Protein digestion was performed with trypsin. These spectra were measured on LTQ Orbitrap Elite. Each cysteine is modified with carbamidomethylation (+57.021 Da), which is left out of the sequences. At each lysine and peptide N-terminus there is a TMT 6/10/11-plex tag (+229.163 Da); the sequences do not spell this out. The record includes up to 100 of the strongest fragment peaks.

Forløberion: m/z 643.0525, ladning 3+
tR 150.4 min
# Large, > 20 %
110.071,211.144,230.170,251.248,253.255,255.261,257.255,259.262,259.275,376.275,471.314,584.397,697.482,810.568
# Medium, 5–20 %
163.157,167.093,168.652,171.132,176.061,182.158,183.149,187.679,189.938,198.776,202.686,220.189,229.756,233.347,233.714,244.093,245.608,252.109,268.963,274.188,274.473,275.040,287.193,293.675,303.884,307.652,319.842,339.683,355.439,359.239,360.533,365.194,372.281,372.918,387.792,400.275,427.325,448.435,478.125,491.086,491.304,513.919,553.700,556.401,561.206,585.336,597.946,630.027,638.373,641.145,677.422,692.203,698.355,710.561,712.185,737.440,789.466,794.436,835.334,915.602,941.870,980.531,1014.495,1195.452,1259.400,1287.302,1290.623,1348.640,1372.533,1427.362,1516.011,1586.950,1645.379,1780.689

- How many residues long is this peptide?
  13 residues in total.

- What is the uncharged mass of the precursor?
  First m/z − 1.00728, then × 3: 1926.136 Da.

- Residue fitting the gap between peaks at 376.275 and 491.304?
  Spacing 115.029 -> aspartate (D), residue mass 115.027.

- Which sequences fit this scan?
  GIALLIHNEVFDK
Reliability: very high, 99%

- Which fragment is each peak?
  584.40: b4
110.07: imm(H)
697.48: b5
471.31: b3
230.17: intact tag
810.57: b6
376.28: y1
638.37: y3
400.28: b2
491.30: y2
980.53: y6
556.40: a4
372.28: a2
737.44: y4
365.19: int. IHN
287.19: b1